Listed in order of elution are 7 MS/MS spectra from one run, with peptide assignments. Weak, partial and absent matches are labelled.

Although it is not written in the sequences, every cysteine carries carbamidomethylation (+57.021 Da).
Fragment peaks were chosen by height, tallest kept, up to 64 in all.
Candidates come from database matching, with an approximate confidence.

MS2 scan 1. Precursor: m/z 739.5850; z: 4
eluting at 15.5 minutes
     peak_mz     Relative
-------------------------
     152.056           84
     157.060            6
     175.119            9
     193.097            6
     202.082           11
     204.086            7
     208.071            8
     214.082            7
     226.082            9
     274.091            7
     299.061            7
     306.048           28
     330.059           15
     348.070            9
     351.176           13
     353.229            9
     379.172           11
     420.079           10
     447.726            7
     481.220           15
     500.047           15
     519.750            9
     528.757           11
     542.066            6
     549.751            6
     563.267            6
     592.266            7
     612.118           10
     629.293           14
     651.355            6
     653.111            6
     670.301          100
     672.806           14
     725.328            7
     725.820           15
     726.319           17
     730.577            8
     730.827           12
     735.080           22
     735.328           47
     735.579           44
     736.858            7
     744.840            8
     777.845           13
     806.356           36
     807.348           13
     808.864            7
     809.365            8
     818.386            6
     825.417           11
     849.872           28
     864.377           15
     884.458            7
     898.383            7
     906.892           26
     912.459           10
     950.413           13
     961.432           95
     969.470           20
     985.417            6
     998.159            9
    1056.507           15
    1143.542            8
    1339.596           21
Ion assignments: 175.119: y1 +R, 592.266: y6, 807.348: y8 +SQ, 864.377: y9 +G, 961.432: y10 +P, 481.220: y10^2, 549.751: y11^2 +H, 1339.596: y14 +PGS, 670.301: y14^2, 777.845: y16^2 +SQ, 806.356: y17^2 +G, 849.872: y18^2 +S, 906.892: y19^2 +N, 950.413: y20^2 +S, 353.229: b3 +VPR, 651.355: b7, 825.417: b9 +SS, 912.459: b10 +S, 969.470: b11 +G, 1056.507: b12 +S, 528.757: b12^2, 1143.542: b13 +S, 629.293: b14^2 +N, 672.806: b15^2 +S, 744.840: b17^2 +GS, 808.864: b18^2 +Q, 725.328: y15-H2O^2, 725.820: y15-NH3^2, 898.383: y19-NH3^2, 985.417: y21-NH3^2, 447.726: b10-H2O^2, 519.750: b12-H2O^2, 563.267: b13-H2O^2, 884.458: a10, 735.080: precursor-H2O^4, 735.328: precursor-NH3^4, 202.082: internal SN, 379.172: internal PGSH, 726.319: y15-NH3^2+i, 735.579: precursor-NH3^4+i, 809.365: b18^2+i
Top hit: VPRPGSGSSSGSSNSGSQPGSHPGSQSGSGER
Certainty: very high, 99%
Matched intensity: 72%
Bonds covered: 18 of 31
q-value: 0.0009
Termini: one end was not made by the enzyme

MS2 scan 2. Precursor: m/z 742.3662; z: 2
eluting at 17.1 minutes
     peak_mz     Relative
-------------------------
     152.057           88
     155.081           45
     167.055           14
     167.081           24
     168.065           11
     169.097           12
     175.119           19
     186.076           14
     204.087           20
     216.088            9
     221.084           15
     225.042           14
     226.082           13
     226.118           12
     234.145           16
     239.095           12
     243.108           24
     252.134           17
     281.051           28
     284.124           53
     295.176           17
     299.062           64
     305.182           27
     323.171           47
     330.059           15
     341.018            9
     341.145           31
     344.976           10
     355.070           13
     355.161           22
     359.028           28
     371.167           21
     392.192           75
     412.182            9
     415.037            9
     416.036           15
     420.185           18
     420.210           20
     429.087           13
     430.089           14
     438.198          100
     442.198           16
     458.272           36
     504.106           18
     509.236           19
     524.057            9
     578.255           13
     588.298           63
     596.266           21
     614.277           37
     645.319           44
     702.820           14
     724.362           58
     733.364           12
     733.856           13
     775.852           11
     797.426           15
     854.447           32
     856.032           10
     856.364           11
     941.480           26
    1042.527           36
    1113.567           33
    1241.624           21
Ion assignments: 175.119: y1 +R, 458.272: y4 +PSV, 797.426: y7 +PNQ, 854.447: y8 +G, 941.480: y9 +S, 1042.527: y10 +T, 1113.567: y11 +A, 1241.624: y12 +Q, 243.108: b2 +NQ, 371.167: b3 +Q, 226.082: b2-NH3, 733.364: precursor-H2O^2, 733.856: precursor-NH3^2
Top hit: NQQATSGPNQPSVR
Certainty: very high, 99%
Matched intensity: 19%
Bonds covered: 8 of 13
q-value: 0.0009
Termini: one end was not made by the enzyme

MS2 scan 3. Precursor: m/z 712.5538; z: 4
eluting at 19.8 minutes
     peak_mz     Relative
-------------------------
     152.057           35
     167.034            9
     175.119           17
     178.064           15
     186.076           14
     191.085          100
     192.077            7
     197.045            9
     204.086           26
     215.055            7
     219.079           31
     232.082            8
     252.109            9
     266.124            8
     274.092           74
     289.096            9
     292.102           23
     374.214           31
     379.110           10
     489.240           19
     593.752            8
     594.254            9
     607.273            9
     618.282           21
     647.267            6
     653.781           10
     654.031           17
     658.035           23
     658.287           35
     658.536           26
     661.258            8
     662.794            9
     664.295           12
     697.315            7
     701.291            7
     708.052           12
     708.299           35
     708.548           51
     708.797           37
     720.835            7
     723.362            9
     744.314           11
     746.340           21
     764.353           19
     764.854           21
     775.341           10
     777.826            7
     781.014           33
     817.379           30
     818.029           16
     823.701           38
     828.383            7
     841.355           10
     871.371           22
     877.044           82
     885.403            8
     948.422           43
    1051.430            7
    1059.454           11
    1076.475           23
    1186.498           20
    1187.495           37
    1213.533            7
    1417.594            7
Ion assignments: 175.119: y1 +R, 374.214: y3 +AQ, 489.240: y4 +D, 618.282: y5 +E, 746.340: y6 +Q, 817.379: y7 +A, 948.422: y8 +M, 1076.475: y9 +Q, 1213.533: y10 +H, 607.273: y10^2, 664.295: y11^2 +N, 720.835: y12^2 +I, 764.353: y13^2 +S, 828.383: y14^2 +Q, 885.403: y15^2 +N, 781.014: y20^3, 823.701: y21^3 +Q, 877.044: y22^3 +C, 658.035: y22^4, 219.079: b2 +SM, 379.110: b3 +C, 1051.430: b18^2, 701.291: b18^3, 1059.454: y9-NH3, 191.085: a2, 708.052: precursor-H2O^4, 708.299: precursor-NH3^4, 252.109: internal NH, 266.124: internal HQ, 289.096: internal CQ, 658.287: y22^4+i, 658.536: y22^4+2i, 708.548: precursor-NH3^4+i, 708.797: precursor-NH3^4+2i, 764.854: y13^2+i
Top hit: SMCQGNRDENQSINHQMAQEDAQR
Certainty: very high, 99%
Matched intensity: 66%
Bonds covered: 17 of 23
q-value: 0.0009
Termini: one end was not made by the enzyme

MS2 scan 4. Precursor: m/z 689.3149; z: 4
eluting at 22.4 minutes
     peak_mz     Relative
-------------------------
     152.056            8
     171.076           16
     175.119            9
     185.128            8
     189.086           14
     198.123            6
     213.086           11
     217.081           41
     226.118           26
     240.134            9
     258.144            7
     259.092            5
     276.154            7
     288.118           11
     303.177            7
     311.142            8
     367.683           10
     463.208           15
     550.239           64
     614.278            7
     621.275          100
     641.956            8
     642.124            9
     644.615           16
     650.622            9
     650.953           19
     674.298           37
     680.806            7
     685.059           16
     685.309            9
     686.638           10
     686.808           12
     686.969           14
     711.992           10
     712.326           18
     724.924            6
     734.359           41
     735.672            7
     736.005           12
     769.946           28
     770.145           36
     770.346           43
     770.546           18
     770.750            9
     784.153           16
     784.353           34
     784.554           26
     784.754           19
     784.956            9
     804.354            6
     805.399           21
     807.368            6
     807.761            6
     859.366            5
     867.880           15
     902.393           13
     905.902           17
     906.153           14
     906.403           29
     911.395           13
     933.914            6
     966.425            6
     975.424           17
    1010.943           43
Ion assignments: 175.119: y1 +R, 303.177: y2 +Q, 463.208: y3 +C, 550.239: y4 +S, 621.275: y5 +A, 311.142: y5^2, 734.359: y6 +L, 367.683: y6^2, 805.399: y7 +A, 686.638: y18^3, 867.880: b16^2, 911.395: b17^2 +S, 975.424: b18^2 +Q, 650.622: b18^3, 1010.943: b19^2 +A, 674.298: b19^3, 711.992: b20^3 +L, 735.672: b21^3 +A, 680.806: b12-NH3^2, 859.366: b16-NH3^2, 902.393: b17-H2O^2, 966.425: b18-H2O^2, 685.059: precursor-NH3^4, 185.128: internal AL, 650.953: b18^3+i, 685.309: precursor-NH3^4+i, 686.969: y18^3+i, 712.326: b20^3+i, 736.005: b21^3+i
Top hit: IGNNGQIHYDHQNDGASQALASCQR
Certainty: high, 90%
Matched intensity: 51%
Bonds covered: 10 of 24
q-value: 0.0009
Termini: one end was not made by the enzyme

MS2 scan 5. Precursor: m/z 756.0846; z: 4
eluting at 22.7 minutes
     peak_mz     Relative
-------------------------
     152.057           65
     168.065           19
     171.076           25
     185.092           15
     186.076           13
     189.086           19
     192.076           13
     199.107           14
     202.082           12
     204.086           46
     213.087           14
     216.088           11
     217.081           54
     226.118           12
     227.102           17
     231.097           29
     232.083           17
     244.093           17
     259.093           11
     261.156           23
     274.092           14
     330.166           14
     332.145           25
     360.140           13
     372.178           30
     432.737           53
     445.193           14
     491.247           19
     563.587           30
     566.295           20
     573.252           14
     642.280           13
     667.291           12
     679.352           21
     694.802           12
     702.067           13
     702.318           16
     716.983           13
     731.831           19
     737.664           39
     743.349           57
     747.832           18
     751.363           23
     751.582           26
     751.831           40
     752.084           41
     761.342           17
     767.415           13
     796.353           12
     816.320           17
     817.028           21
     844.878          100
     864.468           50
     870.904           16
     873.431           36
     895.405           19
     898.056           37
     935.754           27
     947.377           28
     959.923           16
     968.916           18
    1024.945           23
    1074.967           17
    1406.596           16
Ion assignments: 261.156: y2 +NK, 491.247: y4 +TE, 873.431: y8, 731.831: y13^2, 796.353: y14^2 +E, 844.878: y15^2 +P, 563.587: y15^3, 895.405: y16^2 +T, 959.923: y17^2 +E, 817.028: y22^3, 898.056: y24^3 +DQ, 935.754: y25^3 +L, 702.067: y25^4, 217.081: b2 +TD, 330.166: b3 +L, 445.193: b4 +D, 573.252: b5 +Q, 694.802: y12-NH3^2, 642.280: b6-H2O, 189.086: a2, 751.582: precursor-H2O^4, 751.831: precursor-NH3^4, 360.140: internal TEE, 372.178: internal HHP, 702.318: y25^4+i, 752.084: precursor-NH3^4+i
Top hit: TDLDQSNVTEETPEGEEHHPVADTENK
Certainty: high, 90%
Matched intensity: 44%
Bonds covered: 12 of 26
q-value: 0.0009
Termini: one end was not made by the enzyme

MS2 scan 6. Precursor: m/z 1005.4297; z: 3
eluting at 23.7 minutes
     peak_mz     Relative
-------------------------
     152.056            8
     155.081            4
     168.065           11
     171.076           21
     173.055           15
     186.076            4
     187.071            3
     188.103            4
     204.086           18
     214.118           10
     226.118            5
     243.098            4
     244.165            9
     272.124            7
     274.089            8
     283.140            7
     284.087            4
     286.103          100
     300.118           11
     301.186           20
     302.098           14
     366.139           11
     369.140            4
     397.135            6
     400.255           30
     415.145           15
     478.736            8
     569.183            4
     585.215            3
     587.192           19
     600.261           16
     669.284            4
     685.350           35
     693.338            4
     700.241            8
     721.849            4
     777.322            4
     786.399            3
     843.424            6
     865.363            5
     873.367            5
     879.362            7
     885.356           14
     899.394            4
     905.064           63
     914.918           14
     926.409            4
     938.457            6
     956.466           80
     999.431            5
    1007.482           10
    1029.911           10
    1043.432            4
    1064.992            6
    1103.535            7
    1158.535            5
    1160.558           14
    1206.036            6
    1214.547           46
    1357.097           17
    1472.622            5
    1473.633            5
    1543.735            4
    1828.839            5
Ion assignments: 244.165: y2 +PK, 301.186: y3 +G, 400.255: y4 +V, 685.350: y7 +P[Oxidation]GD, 786.399: y8 +T, 843.424: y9 +G, 956.466: y10 +P[Oxidation], 478.736: y10^2, 1103.535: y11 +F, 1160.558: y12 +G, 693.338: y14^2 +PQ, 721.849: y15^2 +G, 1543.735: y16 +T, 1828.839: y19 +P[Oxidation]GD, 914.918: y19^2, 1007.482: y21^2 +GK, 1064.992: y22^2 +D, 1214.547: y25^2 +P[Oxidation]GE, 1357.097: y28^2 +P[Oxidation]GD, 905.064: y28^3, 173.055: b2 +DG, 302.098: b3 +E, 415.145: b4 +P[Oxidation], 587.192: b6 +GD, 700.241: b7 +P[Oxidation], 1029.911: b21^2, 938.457: y10-H2O, 1206.036: y25-NH3^2, 284.087: b3-H2O, 397.135: b4-H2O, 569.183: b6-H2O, 585.215: b12-NH3^2, 999.431: precursor-H2O^3, 155.081: internal GP, 171.076: internal P[Oxidation]G, 187.071: internal GE, 226.118: internal PQ, 243.098: internal EP[Oxidation], 272.124: internal P[Oxidation]GT, 283.140: internal GPQ, 286.103: internal P[Oxidation]GD, 300.118: internal GEP[Oxidation], 600.261: internal P[Oxidation]GEDGK
Top hit: DGEP[Oxidation]GDP[Oxidation]GEDGKP[Oxidation]GDTGPQGFP[Oxidation]GTP[Oxidation]GDVGPK
Certainty: moderate, 75%
Alternative assignments: anything else (very low, 25%)

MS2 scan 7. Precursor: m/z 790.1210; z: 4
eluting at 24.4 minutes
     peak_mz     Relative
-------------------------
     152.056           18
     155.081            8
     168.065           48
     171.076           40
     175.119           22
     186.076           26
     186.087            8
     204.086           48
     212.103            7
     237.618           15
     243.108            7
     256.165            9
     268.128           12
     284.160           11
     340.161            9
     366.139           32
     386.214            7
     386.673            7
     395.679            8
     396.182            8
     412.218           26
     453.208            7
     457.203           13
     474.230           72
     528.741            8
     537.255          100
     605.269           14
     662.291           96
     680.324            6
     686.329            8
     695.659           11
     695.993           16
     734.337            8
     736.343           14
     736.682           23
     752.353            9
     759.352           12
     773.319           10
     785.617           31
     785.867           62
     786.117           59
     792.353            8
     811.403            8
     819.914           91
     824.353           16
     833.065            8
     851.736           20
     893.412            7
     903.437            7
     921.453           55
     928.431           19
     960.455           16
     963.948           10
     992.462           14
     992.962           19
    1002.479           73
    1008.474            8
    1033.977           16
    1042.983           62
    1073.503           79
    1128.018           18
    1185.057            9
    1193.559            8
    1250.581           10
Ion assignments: 175.119: y1 +R, 474.230: y4 +P[Oxidation]GE, 237.618: y4^2, 605.269: y5 +M, 662.291: y6 +G, 395.679: y7^2 +Q, 903.437: y8 +L, 960.455: y9 +G, 1073.503: y10 +P[Oxidation], 537.255: y10^2, 186.087: b3 +GGA, 243.108: b4 +G, 340.161: b5 +P, 453.208: b6 +P[Oxidation], 1193.559: b15, 1250.581: b16 +G, 759.352: b19^2 +PP[Oxidation]G, 928.431: b23^2, 963.948: b24^2 +A, 992.462: b25^2 +G, 1042.983: b26^2 +T, 1128.018: b28^2 +P[Oxidation]G, 457.203: y4-NH3, 773.319: y7-NH3, 386.673: y7-H2O^2, 528.741: y10-NH3^2, 1033.977: b26-H2O^2, 785.617: precursor-H2O^4, 785.867: precursor-NH3^4, 155.081: internal GP, 171.076: internal P[Oxidation]G, 268.128: internal GPP[Oxidation], 284.160: internal P[Oxidation]GL, 412.218: internal P[Oxidation]GLQ, 396.182: y7^2+i, 786.117: precursor-NH3^4+i, 992.962: b25^2+i
Top hit: GGAGPP[Oxidation]GP[Oxidation]EGGKGAAGPP[Oxidation]GPP[Oxidation]GAAGTP[Oxidation]GLQGMP[Oxidation]GER
Certainty: low, 45%
Alternative assignments: GGAGP[Oxidation]P[Oxidation]GPEGGKGAAGPP[Oxidation]GPP[Oxidation]GAAGTP[Oxidation]GLQGMP[Oxidation]GER (very low, 10%); anything else (low, 45%)
Same sequence; the site is what is uncertain.

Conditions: Tissue samples come in paired C and N pieces from nine donors (G2–G10), possibly cancer and adjacent normal tissue. Plasma and RB samples were processed in triplicate with additional pretreatment variants (SMSC, RPR). Enzyme: trypsin. Precursor fragmentation: HCD.